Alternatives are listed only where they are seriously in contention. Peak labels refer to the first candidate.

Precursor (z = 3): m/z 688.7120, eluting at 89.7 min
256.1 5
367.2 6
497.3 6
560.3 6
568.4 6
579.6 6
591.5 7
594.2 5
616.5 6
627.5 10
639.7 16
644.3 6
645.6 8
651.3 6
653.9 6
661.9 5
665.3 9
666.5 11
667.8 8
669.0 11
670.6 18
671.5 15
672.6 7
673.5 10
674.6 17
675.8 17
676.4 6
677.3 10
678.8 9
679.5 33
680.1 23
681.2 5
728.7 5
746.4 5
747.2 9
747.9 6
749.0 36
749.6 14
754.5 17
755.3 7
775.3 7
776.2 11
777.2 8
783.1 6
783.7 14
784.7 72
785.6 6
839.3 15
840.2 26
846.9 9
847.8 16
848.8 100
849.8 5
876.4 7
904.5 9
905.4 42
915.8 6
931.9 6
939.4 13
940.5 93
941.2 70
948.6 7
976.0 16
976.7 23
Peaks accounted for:
mz,ion
639.7,y11²⁺
675.8,y12²⁺
749.0,y13²⁺
784.7,y14²⁺
848.8,y15²⁺
905.4,y16²⁺
940.5,y17²⁺
627.5,y17³⁺
976.0,y18²⁺
256.1,b3
497.3,b5
568.4,b6
904.5,y8-H2O
666.5,y12-H2O²⁺
839.3,b16²⁺ or y15-H2O²⁺
Leading candidate: IAALQAFADQLIAVDHYAK(+6.02), probability 99%
PTMs: a heavy SILAC label on K19; Precursor mass error: -0.3 ppm; Matched intensity: 45%; From protein: Spectrin alpha chain, non-erythrocytic 1 (Sptan1, P16546); Position in protein: 1501-1519; Residues whose order the peaks leave open: D9-K19

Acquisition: Species sampled: Mus musculus. Sample conditions: strain: TtT/GF; material: cultured cells; silac mix: vehicle (light) and TGFβ (heavy); fraction: fraction 9. Digestion was done with trypsin. Which instrument? LTQ Orbitrap. Fragment m/z values are accurate only to about 0.5.